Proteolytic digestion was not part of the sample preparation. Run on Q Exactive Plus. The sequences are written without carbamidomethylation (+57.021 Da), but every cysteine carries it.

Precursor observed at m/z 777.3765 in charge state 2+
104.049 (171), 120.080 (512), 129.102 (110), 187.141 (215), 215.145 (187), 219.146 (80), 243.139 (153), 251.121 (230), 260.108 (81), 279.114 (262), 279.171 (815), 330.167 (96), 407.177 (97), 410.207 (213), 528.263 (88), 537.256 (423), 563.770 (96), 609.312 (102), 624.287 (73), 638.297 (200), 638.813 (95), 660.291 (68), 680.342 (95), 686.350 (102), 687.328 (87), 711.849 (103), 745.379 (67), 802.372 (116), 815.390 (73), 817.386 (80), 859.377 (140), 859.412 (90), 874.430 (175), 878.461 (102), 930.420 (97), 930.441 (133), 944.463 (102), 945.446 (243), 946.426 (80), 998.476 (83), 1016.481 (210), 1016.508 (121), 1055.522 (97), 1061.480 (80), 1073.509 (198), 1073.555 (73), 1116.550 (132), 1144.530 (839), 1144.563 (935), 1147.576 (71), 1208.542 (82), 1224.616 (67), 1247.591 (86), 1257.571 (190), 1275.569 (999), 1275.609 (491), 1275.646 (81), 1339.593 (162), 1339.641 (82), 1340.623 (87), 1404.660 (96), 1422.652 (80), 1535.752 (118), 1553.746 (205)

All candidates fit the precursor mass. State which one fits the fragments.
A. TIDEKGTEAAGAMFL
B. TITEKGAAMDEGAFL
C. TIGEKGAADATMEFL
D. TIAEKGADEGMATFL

A: TIDEKGTEAAGAMFL. Compare the matched b and y ions: 17 for A, 5 for B, 5 for C and 5 for D.

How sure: very strong, 99%
What each peak is:
- 120.080: imm F
- 187.141: a2
- 251.121: int(MF-CO)
- 260.108: int(GAM)
- 279.114: int(MF)
- 279.171: y2
- 330.167: b3
- 407.177: int(GAMF)
- 410.207: y3
- 528.263: b11-H2O++
- 537.256: b11++
- 563.770: b12-H2O++
- 609.312: y6
- 638.297: b13++
- 680.342: y7
- 745.379: b7
- 874.430: b8
- 945.446: b9
- 998.476: b10-H2O
- 1016.481: b10
- 1073.509: b11
- 1116.550: a12
- 1144.563: b12
- 1224.616: y12
- 1247.591: a13
- 1257.571: b13-H2O
- 1275.569: b13
- 1339.641: y13
- 1404.660: b14-H2O
- 1422.652: b14
- 1553.746: p